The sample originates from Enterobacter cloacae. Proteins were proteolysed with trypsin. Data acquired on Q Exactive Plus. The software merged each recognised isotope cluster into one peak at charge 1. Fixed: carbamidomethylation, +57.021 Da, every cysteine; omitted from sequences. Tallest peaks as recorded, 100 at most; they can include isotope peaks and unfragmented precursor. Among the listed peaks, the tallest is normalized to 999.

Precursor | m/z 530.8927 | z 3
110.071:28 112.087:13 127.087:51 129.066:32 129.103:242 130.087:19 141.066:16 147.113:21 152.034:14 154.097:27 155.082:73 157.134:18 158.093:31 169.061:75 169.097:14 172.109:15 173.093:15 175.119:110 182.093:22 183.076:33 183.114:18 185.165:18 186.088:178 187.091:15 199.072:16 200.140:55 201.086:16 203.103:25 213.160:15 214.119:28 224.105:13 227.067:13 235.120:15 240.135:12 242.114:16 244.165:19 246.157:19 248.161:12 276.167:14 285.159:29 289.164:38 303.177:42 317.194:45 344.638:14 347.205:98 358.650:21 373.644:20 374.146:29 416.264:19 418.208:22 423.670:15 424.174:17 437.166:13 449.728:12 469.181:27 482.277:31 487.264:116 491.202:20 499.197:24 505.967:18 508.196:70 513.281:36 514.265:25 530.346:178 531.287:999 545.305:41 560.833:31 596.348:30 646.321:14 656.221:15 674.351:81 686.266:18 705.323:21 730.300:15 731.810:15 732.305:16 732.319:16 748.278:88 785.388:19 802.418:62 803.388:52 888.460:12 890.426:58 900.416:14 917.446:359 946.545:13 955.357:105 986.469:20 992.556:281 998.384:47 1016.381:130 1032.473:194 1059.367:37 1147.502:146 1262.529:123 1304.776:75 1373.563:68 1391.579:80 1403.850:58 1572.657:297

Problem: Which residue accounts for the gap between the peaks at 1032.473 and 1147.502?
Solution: The gap comes to 115.029. The residue that fits is aspartate (D), residue mass 115.027.

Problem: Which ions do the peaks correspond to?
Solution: 175.119 [y1 +R], 289.164 [y3 +GG], 418.208 [y4 +E], 646.321 [y6 +EV], 802.418 [y7 +R], 917.446 [y8 +D], 1032.473 [y9 +N(+0.98)], 1147.502 [y10 +D], 1262.529 [y11 +D], 1391.579 [y12 +E], 731.810 [y13++ +A], 158.093 [y1-NH3], 785.388 [y7-NH3], 900.416 [y8-NH3], 1373.563 [y12-H2O], 182.093 [b2-H2O], 183.076 [b2-NH3], 656.221 [b6-H2O], 172.109 [a2], 514.265 [int(REVE)], 112.087 [immonium R-NH3], 732.319 [y13++ 13C]

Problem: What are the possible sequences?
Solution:
1. QAEDDN(+0.98)DREVEGGR: 0.99

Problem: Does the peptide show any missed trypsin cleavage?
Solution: Yes; the enzyme missed 1, after R8.

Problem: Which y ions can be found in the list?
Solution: y1, y3, y4, y6, y7, y8, y9, y10, y11, y12 and y13.